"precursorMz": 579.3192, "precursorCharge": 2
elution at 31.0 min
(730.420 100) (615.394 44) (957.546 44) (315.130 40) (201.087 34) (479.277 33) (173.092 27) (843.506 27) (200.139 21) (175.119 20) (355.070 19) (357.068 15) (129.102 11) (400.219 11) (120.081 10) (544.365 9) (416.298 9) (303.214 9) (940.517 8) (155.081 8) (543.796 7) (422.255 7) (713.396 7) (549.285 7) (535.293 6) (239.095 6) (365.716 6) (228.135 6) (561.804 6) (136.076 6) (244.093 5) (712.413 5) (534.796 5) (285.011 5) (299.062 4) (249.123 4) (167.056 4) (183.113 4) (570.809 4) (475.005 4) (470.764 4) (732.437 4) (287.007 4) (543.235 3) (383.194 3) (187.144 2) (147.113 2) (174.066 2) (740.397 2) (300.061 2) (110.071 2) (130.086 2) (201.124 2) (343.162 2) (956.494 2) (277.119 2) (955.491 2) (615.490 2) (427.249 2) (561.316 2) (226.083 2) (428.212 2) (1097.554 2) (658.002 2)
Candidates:
  AENIDAQLKR, probability 99%
PTMs: none; Calculated mass: 1156.6200 Da; Bond coverage: 8 of 9; Taxon: Homo sapiens
Fragment assignments: 173.092 = a2, 175.119 = y1, 200.139 = int. NI-CO, 201.087 = b2, 226.083 = int. EN-H2O, 228.135 = int. NI, 244.093 = int. EN, 303.214 = y2, 315.130 = b3, 343.162 = int. NID, 365.716 = y6²⁺, 400.219 = a4, 416.298 = y3, 422.255 = y7²⁺, 428.212 = b4, 470.764 = y8-NH3²⁺, 479.277 = y8²⁺, 534.796 = y9-H2O²⁺, 543.235 = b5, 543.796 = y9²⁺, 570.809 = parent-NH3²⁺, 615.394 = y5, 712.413 = y6-H2O, 713.396 = y6-NH3, 730.420 = y6, 843.506 = y7, 940.517 = y8-NH3, 957.546 = y8

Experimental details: Material from Homo sapiens was analysed. Fragmentation method: HCD.